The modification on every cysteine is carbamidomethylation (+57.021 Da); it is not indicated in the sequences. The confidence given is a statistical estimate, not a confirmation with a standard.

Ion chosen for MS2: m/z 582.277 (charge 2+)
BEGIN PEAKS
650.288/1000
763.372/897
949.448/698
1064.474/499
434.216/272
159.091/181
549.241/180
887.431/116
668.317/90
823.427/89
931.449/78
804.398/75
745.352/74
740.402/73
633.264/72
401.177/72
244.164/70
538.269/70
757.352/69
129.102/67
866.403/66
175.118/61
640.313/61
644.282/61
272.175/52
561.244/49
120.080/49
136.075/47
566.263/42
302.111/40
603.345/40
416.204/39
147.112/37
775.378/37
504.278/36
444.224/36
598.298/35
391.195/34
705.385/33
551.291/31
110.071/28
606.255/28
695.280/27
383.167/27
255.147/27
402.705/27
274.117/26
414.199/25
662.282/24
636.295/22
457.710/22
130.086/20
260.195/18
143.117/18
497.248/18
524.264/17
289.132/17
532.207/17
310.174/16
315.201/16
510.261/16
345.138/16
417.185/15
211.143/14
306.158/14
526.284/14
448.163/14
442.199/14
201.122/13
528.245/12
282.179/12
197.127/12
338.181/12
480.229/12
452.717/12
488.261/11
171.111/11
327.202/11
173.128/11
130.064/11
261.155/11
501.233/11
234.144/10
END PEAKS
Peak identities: immonium W (159.091); y(1) (175.118); int. DW-CO (274.117); y(2)-NH3 (289.132); int. DW (302.111); y(2) (306.158); int. TDQ (345.138); b(3)-H2O (383.167); b(3) (401.177); y(3)-H2O (416.204); y(3)-NH3 (417.185); y(3) (434.216); y(4) (549.241); y(5)-NH3 (633.264); y(5) (650.288); y(6) (763.372); y(7) (949.448); y(8) (1064.474)
Peptide matches:
- VDWLTDQMR, 0.99
Mods: none
Chemical formula: C50H78N14O16S
Monoisotopic mass: 1162.5441 Da
Backbone bonds with an ion: 8 of 8
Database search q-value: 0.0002
From protein: RNA helicase (PPAR00522_LOCUS20516, A0A7S0VIB7)
Location: 301-309
Observed mass: 1162.539 Da
Residues the ladder does not order: none

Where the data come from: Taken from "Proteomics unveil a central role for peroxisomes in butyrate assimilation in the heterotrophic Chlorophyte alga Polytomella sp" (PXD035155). The material is from Polytomella sp. SAG 198.80. Sample details: strain: SAG 198.80; material: cells; medium: HAP medium with acetate (1 gC/L); time: exponential growth phase. Enzymatic digestion was performed using trypsin. Instrument of acquisition: Q Exactive HF.